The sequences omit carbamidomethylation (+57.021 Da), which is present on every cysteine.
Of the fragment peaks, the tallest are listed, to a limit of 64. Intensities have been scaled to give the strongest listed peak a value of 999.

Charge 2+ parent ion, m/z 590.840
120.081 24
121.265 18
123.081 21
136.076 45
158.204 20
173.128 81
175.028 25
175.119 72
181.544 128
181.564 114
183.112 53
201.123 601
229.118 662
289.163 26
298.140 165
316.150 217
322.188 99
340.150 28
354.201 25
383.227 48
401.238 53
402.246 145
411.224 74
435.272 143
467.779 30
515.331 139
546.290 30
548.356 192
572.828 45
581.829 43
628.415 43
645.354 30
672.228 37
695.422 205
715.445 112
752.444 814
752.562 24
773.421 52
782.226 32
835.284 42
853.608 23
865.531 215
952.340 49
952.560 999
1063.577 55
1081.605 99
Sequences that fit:
- VESLGFILFR [99%]
Modifications: none
Formula: C57H89N13O14
Monoisotopic mass: 1179.6652 Da
Explained intensity: 75%
Bonds covered: 9 of 9
Organism: Mus musculus
Precursor neutral mass: 1179.665 Da
Stretches of unproven order: none
Explained peaks: 175.119 [y1 +R], 322.188 [y2 +F], 435.272 [y3 +L], 548.356 [y4 +I], 695.422 [y5 +F], 752.444 [y6 +G], 865.531 [y7 +L], 952.560 [y8 +S], 1081.605 [y9 +E], 229.118 [b2 +VE], 316.150 [b3 +S], 467.779 [y8-18^2+], 298.140 [b3-18], 411.224 [b4-18], 201.123 [a2], 581.829 [prec-18^2+], 120.081 [imm(F)]

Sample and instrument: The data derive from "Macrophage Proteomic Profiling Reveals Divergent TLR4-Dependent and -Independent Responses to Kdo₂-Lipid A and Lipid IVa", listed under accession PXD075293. The sample originates from Mus musculus. enzyme=trypsin. How were the spectra acquired? On LTQ Orbitrap Elite, using HCD.